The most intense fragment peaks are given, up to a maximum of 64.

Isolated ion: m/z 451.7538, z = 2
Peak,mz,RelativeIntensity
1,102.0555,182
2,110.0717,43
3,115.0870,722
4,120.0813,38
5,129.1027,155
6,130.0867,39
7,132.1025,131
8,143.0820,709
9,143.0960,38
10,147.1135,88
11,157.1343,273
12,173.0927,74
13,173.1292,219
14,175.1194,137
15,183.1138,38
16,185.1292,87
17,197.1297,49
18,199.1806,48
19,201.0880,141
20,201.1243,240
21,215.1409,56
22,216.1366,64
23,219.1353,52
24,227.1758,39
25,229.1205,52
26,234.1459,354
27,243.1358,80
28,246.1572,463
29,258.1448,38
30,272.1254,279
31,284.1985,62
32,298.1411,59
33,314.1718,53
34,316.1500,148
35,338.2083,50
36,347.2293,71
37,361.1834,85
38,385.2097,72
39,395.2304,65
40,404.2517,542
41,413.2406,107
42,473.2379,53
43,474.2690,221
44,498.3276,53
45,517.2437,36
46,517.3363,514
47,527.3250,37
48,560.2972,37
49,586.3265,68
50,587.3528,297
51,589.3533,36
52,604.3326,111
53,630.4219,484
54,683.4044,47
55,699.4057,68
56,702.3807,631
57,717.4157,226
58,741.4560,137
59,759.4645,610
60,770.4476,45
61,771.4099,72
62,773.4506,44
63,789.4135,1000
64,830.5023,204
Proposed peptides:
1. ISDILDAR (99%)
PTMs: none | Chemical formula: C38H67N11O14 | Calculated mass: 901.4869 Da | Precursor error: +6.8 ppm | Matched intensity: 33% | Bonds covered: 7 of 7 | Protein: Phosphoenolpyruvate synthase (DVU_0152, Q72FR1) | Position in protein: 105-112 | Neutral mass: 901.493 Da | Residues the ladder does not order: none
Identified fragments: 173.1292: a2; 175.1194: y1; 183.1138: b2-H2O; 201.1243: b2; 246.1572: y2; 298.1411: b3-H2O; 316.1500: b3; 361.1834: y3; 413.2406: internal ILDA; 474.2690: y4; 587.3528: y5; 702.3807: y6; 771.4099: y7-H2O; 789.4135: y7

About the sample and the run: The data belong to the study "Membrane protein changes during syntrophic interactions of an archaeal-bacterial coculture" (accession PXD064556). Species in the dataset: Nitratidesulfovibrio vulgaris str. Hildenborough and Methanococcus maripaludis S2. Recorded for this sample: material: whole cells; medium: CCMA medium, anaerobic, 37 °C; time: stationary phase. Proteolysis: trypsin. These are HCD spectra acquired on Orbitrap Exploris 480.